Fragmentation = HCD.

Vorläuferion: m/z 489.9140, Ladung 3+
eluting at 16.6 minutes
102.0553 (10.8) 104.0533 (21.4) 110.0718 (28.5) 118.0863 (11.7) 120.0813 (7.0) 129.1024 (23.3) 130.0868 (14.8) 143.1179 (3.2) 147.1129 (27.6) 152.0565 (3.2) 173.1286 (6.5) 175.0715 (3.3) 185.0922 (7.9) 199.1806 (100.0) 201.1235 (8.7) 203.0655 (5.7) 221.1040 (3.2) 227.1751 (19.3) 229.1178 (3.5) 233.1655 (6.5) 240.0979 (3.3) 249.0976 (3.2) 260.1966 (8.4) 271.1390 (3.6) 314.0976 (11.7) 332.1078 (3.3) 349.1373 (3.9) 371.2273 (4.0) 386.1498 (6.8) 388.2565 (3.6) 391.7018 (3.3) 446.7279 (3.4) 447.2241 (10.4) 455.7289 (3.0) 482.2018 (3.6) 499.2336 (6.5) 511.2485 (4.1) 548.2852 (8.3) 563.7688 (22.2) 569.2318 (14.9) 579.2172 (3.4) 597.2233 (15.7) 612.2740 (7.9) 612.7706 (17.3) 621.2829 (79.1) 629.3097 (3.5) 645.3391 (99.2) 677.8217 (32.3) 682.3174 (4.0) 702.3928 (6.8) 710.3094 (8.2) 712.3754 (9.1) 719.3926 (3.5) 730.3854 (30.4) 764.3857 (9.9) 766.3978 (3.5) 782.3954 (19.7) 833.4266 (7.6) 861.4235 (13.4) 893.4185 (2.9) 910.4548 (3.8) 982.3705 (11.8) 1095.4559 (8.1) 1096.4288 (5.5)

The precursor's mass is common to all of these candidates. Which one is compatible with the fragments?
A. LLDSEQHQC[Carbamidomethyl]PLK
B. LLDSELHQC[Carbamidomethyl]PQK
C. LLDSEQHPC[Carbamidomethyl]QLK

Answer: C

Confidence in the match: secure, 99%
Peak identities: 147.1129 = y(1) +K | 260.1966 = y(2) +L | 388.2565 = y(3) +Q | 548.2852 = y(4) +C[Carbamidomethyl] | 645.3391 = y(5) +P | 782.3954 = y(6) +H | 391.7018 = y(6)^2+ | 910.4548 = y(7) +Q | 455.7289 = y(7)^2+ | 563.7688 = y(9)^2+ +SE | 621.2829 = y(10)^2+ +D | 677.8217 = y(11)^2+ +L | 227.1751 = b(2) +LL | 129.1024 = y(1)-18 | 130.0868 = y(1)-17 | 371.2273 = y(3)-17 | 511.2485 = y(8)-18^2+ | 612.2740 = y(10)-18^2+ | 612.7706 = y(10)-17^2+ | 199.1806 = a(2) | 175.0715 = int DS-28 | 201.1235 = int LD-28 | 203.0655 = int DS | 229.1178 = int LD | 314.0976 = int DSE-18 | 332.1078 = int DSE | 386.1498 = int PC[Carbamidomethyl]Q | 482.2018 = int SEQH | 499.2336 = int PC[Carbamidomethyl]QL | 102.0553 = Imm-E | 110.0718 = Imm-H